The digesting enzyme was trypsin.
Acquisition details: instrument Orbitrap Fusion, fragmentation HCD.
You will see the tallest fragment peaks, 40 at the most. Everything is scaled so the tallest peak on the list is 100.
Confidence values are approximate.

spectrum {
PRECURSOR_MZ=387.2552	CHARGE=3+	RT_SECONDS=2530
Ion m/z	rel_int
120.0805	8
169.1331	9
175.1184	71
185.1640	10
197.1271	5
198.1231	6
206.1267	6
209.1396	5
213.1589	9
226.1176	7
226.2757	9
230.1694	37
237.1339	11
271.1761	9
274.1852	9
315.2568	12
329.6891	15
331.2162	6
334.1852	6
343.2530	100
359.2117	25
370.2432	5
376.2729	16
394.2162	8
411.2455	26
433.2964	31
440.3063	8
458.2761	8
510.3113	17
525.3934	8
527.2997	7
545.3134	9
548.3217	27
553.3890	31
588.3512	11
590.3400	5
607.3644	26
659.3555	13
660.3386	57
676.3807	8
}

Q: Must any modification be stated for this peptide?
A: Yes, the following: a TMT 6/10/11-plex tag on the N-terminus.

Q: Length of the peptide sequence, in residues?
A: Peptide length = 8 residues.

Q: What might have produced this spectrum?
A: [TMT6plex]-LPLPVHVR
Assignment confidence: firm, 99%

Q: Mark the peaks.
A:
169.1331: internal-PV-CO
175.1184: y1
197.1271: internal-PV
206.1267: y3^2
209.1396: internal-VH-CO
230.1694: intact tag
237.1339: internal-VH
274.1852: y2
315.2568: a1
334.1852: internal-PVH
343.2530: b1
394.2162: y3-NH3
411.2455: y3
440.3063: b2
510.3113: y4
525.3934: a3
553.3890: b3
590.3400: y5-NH3
607.3644: y5